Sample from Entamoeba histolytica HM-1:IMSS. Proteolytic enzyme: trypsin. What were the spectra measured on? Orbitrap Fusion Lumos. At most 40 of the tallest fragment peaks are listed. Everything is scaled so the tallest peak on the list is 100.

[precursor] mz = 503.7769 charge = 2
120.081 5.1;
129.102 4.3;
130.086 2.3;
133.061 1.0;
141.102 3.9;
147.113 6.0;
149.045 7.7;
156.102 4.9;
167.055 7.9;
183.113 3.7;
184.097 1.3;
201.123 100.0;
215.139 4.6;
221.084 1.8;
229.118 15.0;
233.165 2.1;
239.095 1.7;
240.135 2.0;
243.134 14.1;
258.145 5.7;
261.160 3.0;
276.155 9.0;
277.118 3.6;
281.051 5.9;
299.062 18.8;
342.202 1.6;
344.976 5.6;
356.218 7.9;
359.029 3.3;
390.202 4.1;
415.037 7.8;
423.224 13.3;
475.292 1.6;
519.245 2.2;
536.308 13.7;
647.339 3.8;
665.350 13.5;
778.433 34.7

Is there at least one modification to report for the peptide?
Nope.

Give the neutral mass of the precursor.
Evaluating 2 × (m/z − 1.00728) gives 1005.539 Da.

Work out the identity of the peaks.
y1 (147.113), y2 (276.155), y3 (423.224), y4 (536.308), y5 (665.350), y6 (778.433), b2 (229.118), b3 (342.202), y1-H2O (129.102), y1-NH3 (130.086), y2-H2O (258.145), y5-H2O (647.339), a2 (201.123), internal LE-CO (215.139), internal LF-CO (233.165), internal LE (243.134), internal LF (261.160), internal FE (277.118), internal ILE (356.218), internal ELF (390.202), internal ELFE (519.245), imm. F (120.081)

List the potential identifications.
  DILELFEK (0.99)

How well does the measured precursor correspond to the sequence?
The theoretical value, m/z 503.7764, yields a relative error of +1.0 ppm.

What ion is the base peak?
m/z 201.123 is identified as a2, representing the first 2 residues (DI), charge 1+, minus CO.